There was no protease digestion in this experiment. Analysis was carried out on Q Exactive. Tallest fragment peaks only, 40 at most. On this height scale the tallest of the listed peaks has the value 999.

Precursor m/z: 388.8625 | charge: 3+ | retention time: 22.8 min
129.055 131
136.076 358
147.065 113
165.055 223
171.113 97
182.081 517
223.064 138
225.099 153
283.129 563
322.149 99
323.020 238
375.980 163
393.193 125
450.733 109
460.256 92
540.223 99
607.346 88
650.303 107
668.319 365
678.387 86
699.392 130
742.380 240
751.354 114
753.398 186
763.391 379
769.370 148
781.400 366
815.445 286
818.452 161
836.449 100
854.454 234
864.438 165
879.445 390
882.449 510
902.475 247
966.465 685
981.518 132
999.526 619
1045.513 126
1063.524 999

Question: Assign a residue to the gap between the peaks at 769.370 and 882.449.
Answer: Peak-to-peak difference 113.079; matches leucine or isoleucine (L/I), residue mass 113.084.

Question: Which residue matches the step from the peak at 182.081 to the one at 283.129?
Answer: Gap 101.048: threonine (T), residue mass 101.048.

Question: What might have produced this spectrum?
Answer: TPSHAM(ox)KITY
ID confidence: high

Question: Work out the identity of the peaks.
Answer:
* 136.076 = immonium Y
* 171.113 = a2
* 182.081 = y1
* 225.099 = int SH
* 283.129 = y2
* 322.149 = int PSH
* 460.256 = int AM(ox)KI
* 540.223 = int PSHAM(ox)
* 607.346 = y5-CH4SO
* 668.319 = int PSHAM(ox)K
* 678.387 = y6-CH4SO
* 742.380 = y6
* 751.354 = b7-H2O
* 769.370 = b7
* 815.445 = y7-CH4SO
* 818.452 = b8-CH4SO
* 854.454 = a8
* 864.438 = b8-H2O
* 879.445 = y7
* 882.449 = b8
* 902.475 = y8-CH4SO
* 966.465 = y8
* 999.526 = y9-CH4SO
* 1045.513 = y9-H2O
* 1063.524 = y9

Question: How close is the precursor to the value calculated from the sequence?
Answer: theoretical_mz=388.8621; error=+1.0 ppm.

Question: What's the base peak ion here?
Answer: Identity of m/z 1063.524: y9 - the last 9 residues (PSHAMKITY), charge 1+.